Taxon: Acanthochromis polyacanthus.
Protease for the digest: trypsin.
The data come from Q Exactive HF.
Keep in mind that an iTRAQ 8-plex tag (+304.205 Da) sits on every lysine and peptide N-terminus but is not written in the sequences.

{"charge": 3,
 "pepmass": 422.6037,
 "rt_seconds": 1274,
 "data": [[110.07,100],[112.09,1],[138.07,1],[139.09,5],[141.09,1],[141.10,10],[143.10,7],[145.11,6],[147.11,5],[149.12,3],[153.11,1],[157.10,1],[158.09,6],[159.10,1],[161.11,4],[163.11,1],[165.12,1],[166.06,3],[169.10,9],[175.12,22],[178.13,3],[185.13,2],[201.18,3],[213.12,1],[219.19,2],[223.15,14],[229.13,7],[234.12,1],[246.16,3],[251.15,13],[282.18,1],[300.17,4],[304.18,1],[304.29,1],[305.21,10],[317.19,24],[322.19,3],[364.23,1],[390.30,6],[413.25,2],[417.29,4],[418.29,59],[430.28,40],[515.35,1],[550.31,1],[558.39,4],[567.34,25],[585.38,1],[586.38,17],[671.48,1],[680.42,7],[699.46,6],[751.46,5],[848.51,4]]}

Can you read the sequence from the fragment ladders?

Taking the precursor at m/z 422.6037 with its charge of 3+, we get a neutral mass of 1264.789 Da.

Reading from the C-terminal end, the y series starts at water plus a proton (19.018):
y1 175.12: +156.10 = R
y2 246.16: +71.04 = A
y3 317.19: +71.03 = A
y4 430.28: +113.09 = L/I
y5 567.34: +137.06 = H
y6 680.42: +113.08 = L/I
y7 751.46: +71.04 = A
y8 848.51: +97.05 = P
Subtracting the last y ion from MH+: 417.29 = L/I with the terminal +304.21

b series, N-terminal end first, starting from the mass of a proton (1.007):
b1 418.29: +417.28 = L/I with the terminal +304.21
b2 515.35: +97.06 = P
b3 586.38: +71.03 = A
b4 699.46: +113.08 = L/I

LPALHIAAR is the matched peptide, and its calculated mass is 1264.792 Da. The ladders do not distinguish L from I.

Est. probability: 99%
Peak labels: 110.07 imm. H | 112.09 imm. R-17 | 141.10 int PA-28 | 158.09 y1-17 | 169.10 int PA | 175.12 y1 | 185.13 int AL | 223.15 int LH-28 | 229.13 y2-17 | 246.16 y2 | 251.15 int LH | 300.17 y3-17 | 305.21 tag ion | 317.19 y3 | 322.19 int ALH | 364.23 int LHI | 390.30 a1 | 413.25 y4-17 | 418.29 b1 | 430.28 y4 | 515.35 b2 | 550.31 y5-17 | 558.39 a3 | 567.34 y5 | 586.38 b3 | 671.48 a4 | 680.42 y6 | 699.46 b4 | 751.46 y7 | 848.51 y8